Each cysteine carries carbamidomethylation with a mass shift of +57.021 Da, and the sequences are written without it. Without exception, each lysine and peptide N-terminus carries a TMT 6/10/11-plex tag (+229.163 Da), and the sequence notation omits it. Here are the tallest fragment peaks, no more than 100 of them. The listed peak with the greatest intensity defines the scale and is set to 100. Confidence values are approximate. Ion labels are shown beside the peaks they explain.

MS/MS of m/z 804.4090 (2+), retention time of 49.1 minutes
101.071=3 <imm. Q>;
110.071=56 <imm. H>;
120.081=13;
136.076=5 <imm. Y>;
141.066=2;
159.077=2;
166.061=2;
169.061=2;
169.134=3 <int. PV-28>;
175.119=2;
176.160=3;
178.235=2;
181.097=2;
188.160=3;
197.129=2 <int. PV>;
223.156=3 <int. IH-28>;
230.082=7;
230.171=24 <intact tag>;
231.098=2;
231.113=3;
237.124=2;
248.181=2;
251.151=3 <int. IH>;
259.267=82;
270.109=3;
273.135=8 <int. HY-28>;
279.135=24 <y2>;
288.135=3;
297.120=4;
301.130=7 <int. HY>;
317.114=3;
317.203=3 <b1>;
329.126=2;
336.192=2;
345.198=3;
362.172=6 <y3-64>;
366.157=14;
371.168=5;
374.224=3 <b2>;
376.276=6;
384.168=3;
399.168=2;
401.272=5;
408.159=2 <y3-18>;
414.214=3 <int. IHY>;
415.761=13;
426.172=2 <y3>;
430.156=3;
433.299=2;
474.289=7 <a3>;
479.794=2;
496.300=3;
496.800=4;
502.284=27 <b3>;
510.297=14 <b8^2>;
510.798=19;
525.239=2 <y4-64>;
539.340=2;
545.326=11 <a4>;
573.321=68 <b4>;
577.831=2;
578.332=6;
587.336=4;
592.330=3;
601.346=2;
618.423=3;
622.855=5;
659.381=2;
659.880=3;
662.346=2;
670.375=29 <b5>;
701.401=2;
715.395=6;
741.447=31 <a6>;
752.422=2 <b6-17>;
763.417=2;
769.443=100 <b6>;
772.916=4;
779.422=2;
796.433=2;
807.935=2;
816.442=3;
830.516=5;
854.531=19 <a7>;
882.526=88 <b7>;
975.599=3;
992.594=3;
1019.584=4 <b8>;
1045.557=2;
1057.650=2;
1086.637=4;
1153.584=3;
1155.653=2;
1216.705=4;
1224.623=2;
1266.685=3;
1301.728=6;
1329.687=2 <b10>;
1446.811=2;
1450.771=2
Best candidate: SGQAPVIHYM(+15.99)PY
Certainty: near certain, 99%
Molecular formula: C71[13C]4H111N16[15N]O20S
Theoretical neutral mass: 1606.8017 Da
Error: +1.1 ppm
Bonds covered: 10 of 11
Protein: Uncharacterized zinc-type alcohol dehydrogenase-like protein AdhB (adhB, O06012)
Taxon: Bacillus subtilis
Neutral mass: 1606.803 Da
Order taken from the database: P11-Y12

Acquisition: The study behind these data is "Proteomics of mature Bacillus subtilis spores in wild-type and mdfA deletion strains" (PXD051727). The material is from Bacillus subtilis PY79. Sample details: strain: PY79; material: mature spores; extract: high pH reversed-phase peptide fraction; fraction: 3. The digesting enzyme was trypsin. Mass spectrometer: Orbitrap Fusion.